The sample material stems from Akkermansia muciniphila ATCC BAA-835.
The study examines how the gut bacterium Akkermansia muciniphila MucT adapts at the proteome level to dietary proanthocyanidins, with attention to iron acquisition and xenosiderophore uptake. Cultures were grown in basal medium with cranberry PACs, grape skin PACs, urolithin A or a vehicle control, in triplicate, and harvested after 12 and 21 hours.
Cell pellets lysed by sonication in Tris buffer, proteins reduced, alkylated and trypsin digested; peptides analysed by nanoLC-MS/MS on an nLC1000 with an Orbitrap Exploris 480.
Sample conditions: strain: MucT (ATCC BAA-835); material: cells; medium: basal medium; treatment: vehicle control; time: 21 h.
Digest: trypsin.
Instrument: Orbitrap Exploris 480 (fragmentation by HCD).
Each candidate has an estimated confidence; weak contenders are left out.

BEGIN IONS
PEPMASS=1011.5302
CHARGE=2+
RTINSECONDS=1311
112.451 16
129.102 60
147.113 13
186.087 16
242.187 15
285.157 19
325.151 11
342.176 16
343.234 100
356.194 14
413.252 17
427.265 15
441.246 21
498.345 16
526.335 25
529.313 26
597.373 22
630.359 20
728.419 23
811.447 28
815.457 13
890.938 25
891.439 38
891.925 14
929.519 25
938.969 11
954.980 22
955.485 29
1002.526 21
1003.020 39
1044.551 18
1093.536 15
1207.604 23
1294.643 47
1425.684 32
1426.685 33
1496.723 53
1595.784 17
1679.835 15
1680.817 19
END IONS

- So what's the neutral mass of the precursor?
  It comes to 2021.046 Da, via (m/z − 1.00728) × 2.

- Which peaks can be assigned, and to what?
  147.113 [y1 +K], 343.234 [y3 +PV], 529.313 [y4 +W], 630.359 [y5 +T], 929.519 [y8 +NGK], 1044.551 [y9 +D], 1207.604 [y10 +Y], 1294.643 [y11 +S], 1425.684 [y12 +M], 1496.723 [y13 +A], 1595.784 [y14 +V], 890.938 [y16++ +GQ], 954.980 [y17++ +K], 242.187 [b2 +IK], 427.265 [b4 +GQ], 526.335 [b5 +V], 597.373 [b6 +A], 728.419 [b7 +M], 1093.536 [b10 +SYD], 1679.835 [b15], 129.102 [y1-H2O], 1002.526 [precursor-H2O++], 1003.020 [precursor-NH3++], 186.087 [int. GQ], 285.157 [int. GQV], 356.194 [int. GQVA], 413.252 [int. KGQV], 891.439 [y16++ M+1], 955.485 [y17++ M+1], 1426.685 [y12 M+1]

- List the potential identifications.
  {"IKGQVAMSYDNGKTWPVK": "very strong"}